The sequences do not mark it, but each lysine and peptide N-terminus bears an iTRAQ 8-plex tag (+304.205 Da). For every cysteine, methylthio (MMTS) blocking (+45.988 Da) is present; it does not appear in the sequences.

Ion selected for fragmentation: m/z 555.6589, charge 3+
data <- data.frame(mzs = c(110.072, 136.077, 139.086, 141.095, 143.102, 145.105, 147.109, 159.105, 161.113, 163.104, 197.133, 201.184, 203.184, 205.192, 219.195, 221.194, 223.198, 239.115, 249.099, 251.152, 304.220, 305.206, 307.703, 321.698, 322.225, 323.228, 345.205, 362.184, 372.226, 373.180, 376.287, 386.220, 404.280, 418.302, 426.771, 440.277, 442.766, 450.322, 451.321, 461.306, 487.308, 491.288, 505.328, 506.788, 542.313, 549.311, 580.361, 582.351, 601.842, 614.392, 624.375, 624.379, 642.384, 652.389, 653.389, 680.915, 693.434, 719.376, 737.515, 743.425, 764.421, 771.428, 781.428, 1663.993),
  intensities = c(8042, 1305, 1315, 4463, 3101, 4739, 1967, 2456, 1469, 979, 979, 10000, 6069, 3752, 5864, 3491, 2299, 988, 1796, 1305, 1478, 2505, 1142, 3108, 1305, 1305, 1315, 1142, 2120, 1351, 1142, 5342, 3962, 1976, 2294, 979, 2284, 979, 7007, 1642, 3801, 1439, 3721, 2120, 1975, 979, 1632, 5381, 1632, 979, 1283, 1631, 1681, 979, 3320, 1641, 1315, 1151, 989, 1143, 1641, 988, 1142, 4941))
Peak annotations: 110.072 = imm(H) | 321.698 = b3^2+ | 376.287 = a1 | 386.220 = b4^2+ | 404.280 = b1 | 442.766 = b5^2+ | 451.321 = y1 | 505.328 = b2 | 506.788 = b6^2+ | 542.313 = b7^2+ | 582.351 = y2 | 614.392 = a3 | 624.375 = b3-H2O | 642.384 = b3 | 653.389 = y3 | 764.421 = y4-NH3 | 771.428 = b4
Assignment: VTHELQAMK
Estimated confidence: 0.99
Alternatives: none in contention
Calculated mass: 1663.9541 Da | Cleavages seen: 8 of 8 | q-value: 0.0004 | Protein: 26S proteasome regulatory subunit 6A (PSMC3, P17980) | Location: 62-70 | Species: Homo sapiens | Observed mass: 1663.955 Da

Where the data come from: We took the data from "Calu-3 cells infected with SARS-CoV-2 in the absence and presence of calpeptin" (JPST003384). Source species: Homo sapiens. Sample conditions: strain: Calu-3; material: cells. The protease here was trypsin. Tandem mass spectra were obtained on TripleTOF 5600.